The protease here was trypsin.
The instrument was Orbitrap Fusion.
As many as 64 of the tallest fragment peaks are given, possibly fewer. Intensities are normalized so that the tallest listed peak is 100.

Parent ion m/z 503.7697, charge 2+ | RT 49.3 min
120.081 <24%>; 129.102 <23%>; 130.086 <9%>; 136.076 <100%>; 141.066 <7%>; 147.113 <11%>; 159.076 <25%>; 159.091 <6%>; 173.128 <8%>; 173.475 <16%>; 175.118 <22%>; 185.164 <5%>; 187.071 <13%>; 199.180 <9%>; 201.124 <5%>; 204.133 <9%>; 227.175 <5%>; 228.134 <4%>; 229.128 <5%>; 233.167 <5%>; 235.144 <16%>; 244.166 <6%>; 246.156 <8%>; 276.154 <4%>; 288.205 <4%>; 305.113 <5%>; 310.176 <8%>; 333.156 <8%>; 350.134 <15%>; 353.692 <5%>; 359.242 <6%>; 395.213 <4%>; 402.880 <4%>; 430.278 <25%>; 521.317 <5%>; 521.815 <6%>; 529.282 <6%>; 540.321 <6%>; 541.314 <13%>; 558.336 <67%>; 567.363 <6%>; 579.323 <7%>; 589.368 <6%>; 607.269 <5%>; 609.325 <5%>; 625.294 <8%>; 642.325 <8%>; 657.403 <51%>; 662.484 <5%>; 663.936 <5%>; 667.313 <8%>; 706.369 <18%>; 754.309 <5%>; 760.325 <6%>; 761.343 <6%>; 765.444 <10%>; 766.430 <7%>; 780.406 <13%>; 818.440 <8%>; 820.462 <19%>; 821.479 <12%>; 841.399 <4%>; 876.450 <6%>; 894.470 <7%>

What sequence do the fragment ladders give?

The neutral mass calculated from the precursor m/z 503.7697 and charge 2+ is 1005.525 Da.

y ladder from the C-terminus, baseline water + proton = 19.018:
y1 175.118: +156.100 = R
y2 246.156: +71.038 = A
y3 359.242: +113.086 = L/I
y4 430.278: +71.036 = A
y5 558.336: +128.058 = Q
y6 657.403: +99.067 = V
y7 820.462: +163.059 = Y
How far from the last y ion to MH+? 186.07 = maybe W, or A + D, or E + G; order not shown

b series, N-terminal end first, starting from the mass of a proton (1.007):
b 187.071: +186.064 = maybe W, or A + D, or E + G; order not shown
b 350.134: +163.063 = Y

The steps fix (186.064 Da)YVQALAR, where a mass stands for residues that they leave open. L is written for L/I.

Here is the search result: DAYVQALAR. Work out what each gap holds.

DA weighs 186.064, for the gap of 186.064.
The whole peptide comes to 1005.524 Da, against 1005.525 measured.

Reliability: 99%
Ions assigned: y1 = 175.118 | y2 = 246.156 | y3 = 359.242 | y4 = 430.278 | y5 = 558.336 | y6 = 657.403 | y7 = 820.462 | b2 = 187.071 | b3 = 350.134 | y2-NH3 = 229.128 | y5-NH3 = 541.314 | a2 = 159.076 | int. VQ = 228.134 | imm(Y) = 136.076